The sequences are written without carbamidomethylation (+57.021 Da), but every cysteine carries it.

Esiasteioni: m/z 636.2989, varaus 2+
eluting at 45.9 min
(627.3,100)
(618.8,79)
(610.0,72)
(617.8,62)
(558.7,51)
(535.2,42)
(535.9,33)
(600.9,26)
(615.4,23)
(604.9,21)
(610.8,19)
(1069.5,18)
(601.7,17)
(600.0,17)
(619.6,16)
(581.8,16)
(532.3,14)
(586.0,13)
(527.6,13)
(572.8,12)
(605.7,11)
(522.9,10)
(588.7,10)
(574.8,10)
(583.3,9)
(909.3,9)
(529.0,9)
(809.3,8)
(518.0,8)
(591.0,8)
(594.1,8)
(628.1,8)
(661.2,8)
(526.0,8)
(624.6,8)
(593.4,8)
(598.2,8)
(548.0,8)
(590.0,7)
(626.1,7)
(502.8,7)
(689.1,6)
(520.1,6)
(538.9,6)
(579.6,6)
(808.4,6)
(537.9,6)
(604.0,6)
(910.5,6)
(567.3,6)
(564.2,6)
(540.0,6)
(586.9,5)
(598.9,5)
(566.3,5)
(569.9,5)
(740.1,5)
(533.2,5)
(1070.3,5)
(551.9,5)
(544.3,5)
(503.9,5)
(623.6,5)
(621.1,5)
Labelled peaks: y5 = 532.3; y5+i = 533.2; y9^2 = 535.2; y10^2 = 586.0; b5-H2O = 593.4; prec-H2O^2 = 627.3; y6 = 661.2; y7 = 808.4; y8 = 909.3; y8+i = 910.5; y9 = 1069.5; y9+i = 1070.3
Sequence: TTCTFEGNTLK
Probability correct: 99%
Mods: only the fixed ones
Elemental formula: C53H86N14O20S
Intensity explained: 24%
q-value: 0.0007
Neutral mass: 1270.583 Da
Order not shown by the fragments: G7-K11

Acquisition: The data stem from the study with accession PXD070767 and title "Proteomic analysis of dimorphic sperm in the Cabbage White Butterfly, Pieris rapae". Taxon: Pieris rapae rapae. Sample conditions: health: wild-caught adult male. Protein cleavage by trypsin. MS2 spectra: CID, acquired on Orbitrap Fusion Lumos. Expect fragment mass errors of up to 0.5 m/z.